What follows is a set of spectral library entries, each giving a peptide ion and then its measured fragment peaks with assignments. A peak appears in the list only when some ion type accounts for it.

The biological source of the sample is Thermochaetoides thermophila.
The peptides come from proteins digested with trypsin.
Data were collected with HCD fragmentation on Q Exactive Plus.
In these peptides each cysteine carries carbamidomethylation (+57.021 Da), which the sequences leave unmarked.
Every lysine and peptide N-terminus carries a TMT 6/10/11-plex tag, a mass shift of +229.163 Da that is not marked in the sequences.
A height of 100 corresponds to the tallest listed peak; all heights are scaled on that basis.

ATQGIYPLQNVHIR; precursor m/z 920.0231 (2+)
	moz: 110.071 | int: 20 | assignment: imm. H
	moz: 136.075 | int: 11 | assignment: imm. Y
	moz: 175.118 | int: 31 | assignment: y(1)
	moz: 230.169 | int: 73 | assignment: intact tag
	moz: 251.150 | int: 7 | assignment: internal-HI
	moz: 273.211 | int: 21 | assignment: a(1)
	moz: 301.206 | int: 39 | assignment: b(1)
	moz: 374.259 | int: 8 | assignment: a(2)
	moz: 402.254 | int: 33 | assignment: b(2)
	moz: 408.234 | int: 17 | assignment: y(3)-NH3
	moz: 425.260 | int: 14 | assignment: y(3)
	moz: 502.316 | int: 10 | assignment: a(3)
	moz: 524.330 | int: 8 | assignment: y(4)
	moz: 530.312 | int: 29 | assignment: b(3)
	moz: 587.333 | int: 43 | assignment: b(4)
	moz: 621.351 | int: 12 | assignment: y(5)-NH3
	moz: 638.370 | int: 9 | assignment: y(5)
	moz: 672.423 | int: 30 | assignment: a(5)
	moz: 700.417 | int: 64 | assignment: b(5)
	moz: 776.425 | int: 22 | assignment: b(12)^2
	moz: 835.486 | int: 9 | assignment: a(6)
	moz: 862.483 | int: 23 | assignment: y(7)-NH3
	moz: 863.481 | int: 100 | assignment: b(6)
	moz: 911.018 | int: 22 | assignment: precursor-H2O^2
	moz: 911.513 | int: 79 | assignment: precursor-NH3^2
	moz: 959.542 | int: 11 | assignment: y(8)-NH3
	moz: 976.569 | int: 86 | assignment: y(8)
	moz: 1073.618 | int: 11 | assignment: b(8)
	moz: 1139.630 | int: 67 | assignment: y(9)
	moz: 1252.711 | int: 14 | assignment: y(10)
	moz: 1309.736 | int: 41 | assignment: y(11)
	moz: 1315.712 | int: 13 | assignment: b(10)
	moz: 1414.782 | int: 18 | assignment: b(11)
	moz: 1437.791 | int: 22 | assignment: y(12)
	moz: 1538.841 | int: 32 | assignment: y(13)
	moz: 1551.843 | int: 8 | assignment: b(12)
Confidence in the match: near certain, 99%